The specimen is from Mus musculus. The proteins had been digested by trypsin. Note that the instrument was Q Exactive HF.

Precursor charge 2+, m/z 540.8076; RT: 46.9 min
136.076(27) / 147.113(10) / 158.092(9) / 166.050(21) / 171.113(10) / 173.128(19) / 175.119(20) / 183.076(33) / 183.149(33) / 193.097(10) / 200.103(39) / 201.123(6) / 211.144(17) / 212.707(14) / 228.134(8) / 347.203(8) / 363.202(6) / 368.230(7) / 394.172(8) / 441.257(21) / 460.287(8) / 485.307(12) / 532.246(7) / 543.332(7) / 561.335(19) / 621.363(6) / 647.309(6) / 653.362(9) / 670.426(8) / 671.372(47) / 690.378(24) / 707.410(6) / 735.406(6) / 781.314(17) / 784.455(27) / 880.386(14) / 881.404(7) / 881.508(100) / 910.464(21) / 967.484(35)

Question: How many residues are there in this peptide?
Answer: It contains 11 residues.

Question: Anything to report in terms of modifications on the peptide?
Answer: No, there is none to report.

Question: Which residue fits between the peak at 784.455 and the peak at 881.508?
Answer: Peak-to-peak difference 97.053; matches proline (P), residue mass 97.053.

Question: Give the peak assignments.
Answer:
m/z 147.113: y(1)
m/z 171.113: int(GL)
m/z 183.076: b(2)-17
m/z 183.149: int(PL-28)
m/z 200.103: b(2)
m/z 211.144: int(PL)
m/z 441.257: y(9)(2+)
m/z 485.307: y(5)
m/z 653.362: y(7)-18
m/z 671.372: y(7)
m/z 784.455: y(8)
m/z 881.508: y(9)

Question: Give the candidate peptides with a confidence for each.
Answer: AQPLEGPAGLK (0.99)

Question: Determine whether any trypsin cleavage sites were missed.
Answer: No missed cleavages.

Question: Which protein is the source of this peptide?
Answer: Proliferation marker protein Ki-67 (Mki67, E9PVX6), residues 966 to 976.